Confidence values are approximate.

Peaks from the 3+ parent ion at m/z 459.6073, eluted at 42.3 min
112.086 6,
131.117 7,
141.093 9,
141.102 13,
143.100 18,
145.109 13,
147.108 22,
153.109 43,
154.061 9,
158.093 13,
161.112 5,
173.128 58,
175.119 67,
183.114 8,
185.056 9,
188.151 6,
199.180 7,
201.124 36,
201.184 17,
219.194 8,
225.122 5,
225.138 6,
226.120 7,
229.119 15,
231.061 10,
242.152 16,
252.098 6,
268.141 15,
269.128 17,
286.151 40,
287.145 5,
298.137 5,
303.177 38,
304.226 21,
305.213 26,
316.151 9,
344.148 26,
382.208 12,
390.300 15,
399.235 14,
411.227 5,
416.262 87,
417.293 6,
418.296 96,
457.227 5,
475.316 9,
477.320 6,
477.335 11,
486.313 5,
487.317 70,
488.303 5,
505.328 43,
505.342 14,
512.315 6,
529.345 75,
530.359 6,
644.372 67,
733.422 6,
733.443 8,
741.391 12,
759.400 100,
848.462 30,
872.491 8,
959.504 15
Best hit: (itraq8)-LSLDDLLQR, probability 99%
Modifications: an iTRAQ 8-plex tag on the N-terminus
Elemental formula: C53[13C]7H105N16[15N]O19
Calculated monoisotopic mass: 1375.7978 Da
Precursor error: +1.7 ppm
Matched intensity: 73%
Cleavages seen: 8 of 8
Precursor neutral mass: 1375.800 Da
Labelled peaks: 112.086 [immonium R-NH3] | 158.093 [y1-NH3] | 173.128 [internal-SL-CO] | 175.119 [y1] | 183.114 [internal-SL-H2O] | 201.124 [internal-SL] | 229.119 [internal-LD] | 231.061 [internal-DD] | 242.152 [internal-LQ] | 286.151 [y2-NH3] | 298.137 [internal-SLD-H2O] | 303.177 [y2] | 305.213 [whole tag] | 316.151 [internal-SLD] | 390.300 [a1] | 399.235 [y3-NH3] | 416.262 [y3] | 418.296 [b1] | 457.227 [internal-LDDL] | 477.335 [a2] | 487.317 [b2-H2O] | 505.328 [b2] | 512.315 [y4-NH3] | 529.345 [y4] | 644.372 [y5] | 733.443 [b4] | 741.391 [y6-H2O] | 759.400 [y6] | 848.462 [b5] | 872.491 [y7] | 959.504 [y8]

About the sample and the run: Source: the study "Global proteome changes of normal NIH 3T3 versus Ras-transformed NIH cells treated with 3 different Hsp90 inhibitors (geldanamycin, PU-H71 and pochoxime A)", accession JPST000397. This one is from Mus musculus. Sample conditions: material: cultured fibroblast cells; time: 24 h treatment; medium: DMEM with 10% fetal bovine serum; mixed in run: normal NIH-3T3 and Ras-transformed NIH-3T3 cells treated with vehicle (DMSO), geldanamycin, PU-H71 or pochoxime A. The proteins had been digested by trypsin. For these measurements the instrument was TripleTOF 5600.